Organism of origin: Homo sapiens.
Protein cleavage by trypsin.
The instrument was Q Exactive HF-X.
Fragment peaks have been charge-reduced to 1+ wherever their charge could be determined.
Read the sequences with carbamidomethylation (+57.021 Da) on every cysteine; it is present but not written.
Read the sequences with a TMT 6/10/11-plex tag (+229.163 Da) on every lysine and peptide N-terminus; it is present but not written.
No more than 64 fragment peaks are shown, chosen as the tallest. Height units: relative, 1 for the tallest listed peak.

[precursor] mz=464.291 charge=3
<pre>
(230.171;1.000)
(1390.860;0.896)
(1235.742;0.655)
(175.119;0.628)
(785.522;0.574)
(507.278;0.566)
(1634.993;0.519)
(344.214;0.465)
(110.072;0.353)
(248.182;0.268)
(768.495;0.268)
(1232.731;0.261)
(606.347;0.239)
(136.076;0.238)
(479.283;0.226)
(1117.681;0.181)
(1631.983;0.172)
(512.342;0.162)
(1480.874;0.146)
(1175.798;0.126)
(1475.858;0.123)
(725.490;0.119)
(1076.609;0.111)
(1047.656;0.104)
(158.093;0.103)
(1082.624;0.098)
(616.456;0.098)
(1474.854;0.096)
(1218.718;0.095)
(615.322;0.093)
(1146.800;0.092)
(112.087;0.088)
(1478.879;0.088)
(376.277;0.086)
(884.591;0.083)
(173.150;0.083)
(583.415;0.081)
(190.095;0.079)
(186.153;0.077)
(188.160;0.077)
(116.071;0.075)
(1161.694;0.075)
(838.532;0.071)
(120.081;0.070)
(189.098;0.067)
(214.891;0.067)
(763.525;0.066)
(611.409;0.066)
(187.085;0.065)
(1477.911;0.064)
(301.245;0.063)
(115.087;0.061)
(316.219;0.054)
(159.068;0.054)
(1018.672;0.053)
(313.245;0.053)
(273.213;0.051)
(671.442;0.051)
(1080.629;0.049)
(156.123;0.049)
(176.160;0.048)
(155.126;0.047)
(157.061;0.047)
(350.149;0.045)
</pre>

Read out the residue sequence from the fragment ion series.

The precursor at m/z 464.291 with charge 3+ has a neutral mass of 1389.851 Da.

The y series goes from the C-terminus, and its starting value is water plus a proton (19.018):
y1 175.119: +156.101 = R
y? 785.522: +610.403 = an unassigned stretch
y? 884.591: +99.069 = V
y? 1047.656: +163.065 = Y
From: last y ion; to: whole peptide (MH+); difference: 343.20 = N with the terminal +229.16

Series: b; read from: N-terminus; start: a proton (1.007):
b1 344.214: +343.207 = N with the terminal +229.16
b2 507.278: +163.064 = Y
b3 606.347: +99.069 = V
b? 1117.681: +511.334 = an unassigned stretch
Step from the last b ion to MH+ less water: 255.17 = maybe R + V; order not shown

Joining the ladders at b 1117.681 and y 175.119: 99.07 = V

The steps fix NYV[511.334]VR, where a mass stands for residues that they leave open.

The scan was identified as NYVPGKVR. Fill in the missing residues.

PGK[TMT6plex] accounts for the 511.334 gap (calc. 511.332).
Its calculated mass is 1389.850 Da, and the precursor gives 1389.851.

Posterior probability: 0.99
Annotated peaks: y1 +R = 175.119, y5 = 785.522, y6 +V = 884.591, y7 +Y = 1047.656, b1 +N = 344.214, b2 +Y = 507.278, b3 +V = 606.347, b6 +PGK = 1117.681, y1-NH3 = 158.093, y4-NH3 = 671.442, y5-NH3 = 768.495, a1 = 316.219, a2 = 479.283, precursor = 1390.860, PGK internal = 512.342, VPGK internal = 611.409, imm(R-NH3) = 112.087, imm(Y) = 136.076, whole tag = 230.171